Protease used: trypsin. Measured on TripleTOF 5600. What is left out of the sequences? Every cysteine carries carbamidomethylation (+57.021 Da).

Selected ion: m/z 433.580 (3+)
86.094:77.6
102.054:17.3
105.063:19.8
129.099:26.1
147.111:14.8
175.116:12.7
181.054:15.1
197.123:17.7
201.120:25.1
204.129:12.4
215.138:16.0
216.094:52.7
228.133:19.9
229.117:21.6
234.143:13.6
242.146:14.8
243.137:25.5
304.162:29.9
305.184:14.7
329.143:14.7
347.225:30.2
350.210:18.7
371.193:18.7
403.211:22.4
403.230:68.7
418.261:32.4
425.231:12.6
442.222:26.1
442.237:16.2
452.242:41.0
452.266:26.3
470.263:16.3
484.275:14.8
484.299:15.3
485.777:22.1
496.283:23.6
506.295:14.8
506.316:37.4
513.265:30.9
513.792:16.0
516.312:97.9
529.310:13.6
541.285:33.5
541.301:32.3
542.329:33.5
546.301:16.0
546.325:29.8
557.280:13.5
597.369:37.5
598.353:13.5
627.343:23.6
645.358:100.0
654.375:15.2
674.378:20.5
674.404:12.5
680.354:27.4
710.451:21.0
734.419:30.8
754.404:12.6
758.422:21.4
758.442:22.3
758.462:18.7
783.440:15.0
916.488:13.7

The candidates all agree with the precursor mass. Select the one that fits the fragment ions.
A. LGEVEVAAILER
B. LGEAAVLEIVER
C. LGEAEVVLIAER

The answer is B.

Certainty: 0.99
Peaks accounted for: imm. L/I at 86.094; imm. E at 102.054; y1 at 175.116; y2 at 304.162; b4 at 371.193; y3 at 403.230; b5 at 442.222; y4 at 516.312; b6 at 541.301; y5-H2O at 627.343; y5 at 645.358; b7 at 654.375; y6 at 758.442; b8 at 783.440